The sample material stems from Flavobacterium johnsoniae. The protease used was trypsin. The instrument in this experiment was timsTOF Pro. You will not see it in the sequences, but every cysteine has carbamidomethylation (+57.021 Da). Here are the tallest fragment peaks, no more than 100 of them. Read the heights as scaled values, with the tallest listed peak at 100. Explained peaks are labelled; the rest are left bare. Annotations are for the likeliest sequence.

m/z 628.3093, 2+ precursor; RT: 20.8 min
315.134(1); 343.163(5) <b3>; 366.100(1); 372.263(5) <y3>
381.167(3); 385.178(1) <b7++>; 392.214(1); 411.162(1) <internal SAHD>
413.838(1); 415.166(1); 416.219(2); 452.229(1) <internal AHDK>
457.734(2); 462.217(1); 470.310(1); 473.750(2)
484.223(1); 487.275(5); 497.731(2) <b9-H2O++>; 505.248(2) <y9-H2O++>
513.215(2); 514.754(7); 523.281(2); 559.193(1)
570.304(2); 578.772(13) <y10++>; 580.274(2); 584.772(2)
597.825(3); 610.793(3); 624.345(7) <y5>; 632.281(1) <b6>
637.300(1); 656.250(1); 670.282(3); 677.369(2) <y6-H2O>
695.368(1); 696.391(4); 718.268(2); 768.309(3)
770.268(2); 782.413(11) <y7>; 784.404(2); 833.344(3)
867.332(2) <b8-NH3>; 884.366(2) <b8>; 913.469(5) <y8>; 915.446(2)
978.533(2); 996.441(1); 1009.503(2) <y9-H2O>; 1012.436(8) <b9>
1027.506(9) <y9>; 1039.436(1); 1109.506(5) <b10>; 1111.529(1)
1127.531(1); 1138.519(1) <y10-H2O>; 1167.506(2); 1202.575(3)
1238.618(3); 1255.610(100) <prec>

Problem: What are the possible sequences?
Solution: VENMSAHDKPK
Probability correct: 99%
Runners-up: none in contention